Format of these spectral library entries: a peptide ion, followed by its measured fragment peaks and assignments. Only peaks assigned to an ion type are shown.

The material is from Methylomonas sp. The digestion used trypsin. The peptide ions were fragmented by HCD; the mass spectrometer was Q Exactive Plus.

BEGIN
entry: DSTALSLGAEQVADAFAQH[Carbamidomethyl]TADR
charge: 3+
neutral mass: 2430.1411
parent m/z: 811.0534
101.07 <173> [Q immonium];
110.07 <233> [H immonium];
120.08 <1000> [F immonium];
129.07 <137> [int(GA)];
173.09 <123> [int(TA)];
173.13 <123> [int(LS-CO)];
175.12 <349> [y1+];
201.09 <98> [int(AE)];
201.12 <156> [int(LS)];
203.07 <98> [b2+];
240.10 <215> [int(EQ-H2O)];
258.11 <384> [int(EQ)];
258.15 <119> [int(SLG)];
286.10 <738> [b3-H2O+];
304.11 <197> [b3+];
329.15 <172> [int(AEQ)];
329.18 <121> [int(SLGA)];
357.14 <663> [b4-H2O+];
361.18 <157> [y3+];
375.15 <256> [b4+];
386.17 <143> [int(GAEQ)];
462.23 <297> [y4+];
488.23 <99> [b5+];
557.26 <129> [b6-H2O+];
630.29 <112> [y11++];
656.31 <319> [y5+];
735.34 <95> [y13-NH3++];
784.37 <213> [y6+];
855.41 <373> [y7+];
872.41 <316> [y16++];
928.94 <98> [y17++];
972.46 <209> [y18++];
1002.47 <307> [y8+];
1073.51 <438> [b11+];
1188.54 <417> [y10+];
1259.58 <752> [y11+];
1358.64 <292> [b14+];
1486.70 <96> [y13+]
END
Conf.: 0.90

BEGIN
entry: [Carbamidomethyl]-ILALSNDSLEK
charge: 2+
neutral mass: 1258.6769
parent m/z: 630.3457
129.10 <47> [y1-H2O+];
130.09 <22> [y1-NH3+];
143.12 <1000> [a1+];
147.11 <39> [y1+];
157.13 <25> [int(LA-CO)];
173.13 <13> [int(LS-CO)];
185.13 <31> [int(LA)];
201.12 <19> [int(LS)];
202.08 <12> [int(SN)];
230.08 <13> [int(ND)];
256.20 <461> [a2+];
258.15 <43> [y2-H2O+];
272.16 <10> [int(ALS)];
276.16 <37> [y2+];
284.20 <144> [b2+];
299.10 <17> [int(SND-H2O)];
317.11 <39> [int(SND)];
355.23 <71> [b3+];
389.24 <29> [y3+];
404.14 <21> [int(SNDS)];
430.20 <16> [int(LSND)];
476.27 <89> [y4+];
591.30 <31> [y5+];
705.34 <34> [y6+];
774.36 <10> [y7-H2O+];
792.37 <113> [y7+];
905.46 <73> [y8+];
958.49 <16> [y9-H2O+];
976.49 <197> [y9+];
1089.58 <62> [y10+]
END
Conf.: 0.85

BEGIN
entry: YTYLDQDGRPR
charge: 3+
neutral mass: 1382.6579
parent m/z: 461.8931
101.07 <47> [Q immonium];
112.09 <31> [R-NH3 immonium];
136.08 <1000> [Y immonium];
175.12 <91> [y1+];
237.12 <299> [a2+];
243.15 <226> [y4++];
244.09 <22> [int(DQ)];
247.11 <48> [b2-H2O+];
249.16 <110> [int(YL-CO)];
255.15 <20> [y2-NH3+];
265.12 <100> [b2+];
272.17 <102> [y2+];
277.15 <27> [int(YL)];
355.69 <21> [y6-H2O++];
356.18 <75> [y6-NH3++];
364.69 <183> [y6++];
392.18 <16> [int(YLD)];
422.21 <93> [y7++];
468.27 <47> [y4-NH3+];
478.75 <148> [y8++];
485.30 <60> [y4+];
551.77 <14> [y9-NH3++];
560.28 <208> [y9++];
582.31 <16> [y5-H2O+];
610.80 <100> [y10++];
711.35 <40> [y6-NH3+];
728.38 <15> [y6+];
825.39 <21> [y7-H2O+];
826.38 <88> [y7-NH3+];
843.40 <23> [y7+];
939.47 <42> [y8-NH3+]
END
Conf.: 0.99